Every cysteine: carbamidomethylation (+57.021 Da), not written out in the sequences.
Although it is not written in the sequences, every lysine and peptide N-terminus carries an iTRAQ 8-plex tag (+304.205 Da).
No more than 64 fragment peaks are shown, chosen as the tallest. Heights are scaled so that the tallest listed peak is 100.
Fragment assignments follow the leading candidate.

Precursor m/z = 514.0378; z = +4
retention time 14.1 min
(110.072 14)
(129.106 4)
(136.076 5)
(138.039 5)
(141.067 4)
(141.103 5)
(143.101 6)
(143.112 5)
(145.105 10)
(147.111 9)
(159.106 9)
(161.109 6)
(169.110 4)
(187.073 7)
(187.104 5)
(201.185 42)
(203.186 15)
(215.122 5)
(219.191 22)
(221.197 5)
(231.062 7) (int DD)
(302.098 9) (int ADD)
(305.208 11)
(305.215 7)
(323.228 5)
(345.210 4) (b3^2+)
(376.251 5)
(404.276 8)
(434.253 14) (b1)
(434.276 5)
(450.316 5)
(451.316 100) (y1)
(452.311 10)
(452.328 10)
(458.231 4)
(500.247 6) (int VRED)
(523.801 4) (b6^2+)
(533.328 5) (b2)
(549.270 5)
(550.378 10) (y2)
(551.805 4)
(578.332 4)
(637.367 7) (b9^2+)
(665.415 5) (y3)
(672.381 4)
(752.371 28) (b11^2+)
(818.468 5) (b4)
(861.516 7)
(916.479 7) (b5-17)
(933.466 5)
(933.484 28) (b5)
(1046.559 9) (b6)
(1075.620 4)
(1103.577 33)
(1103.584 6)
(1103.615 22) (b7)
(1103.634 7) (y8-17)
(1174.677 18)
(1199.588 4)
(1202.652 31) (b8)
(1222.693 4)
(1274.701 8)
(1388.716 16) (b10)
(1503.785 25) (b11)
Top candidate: EVREDLGVADDVK (99%)
Molecular formula: C74[13C]14H149N23[15N]2O30
Share of listed intensity explained: 49%
Cleavages seen: 12 of 12
Neutral mass: 2052.122 Da

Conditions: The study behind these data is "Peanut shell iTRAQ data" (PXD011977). Sample species: Arachis hypogaea. The sample: run type: fraction series; material: shell; extract: high-pH reversed-phase peptide fraction; itraq channels: mixed treatment conditions. Protein digestion was performed with trypsin. Note that the instrument was TripleTOF 5600.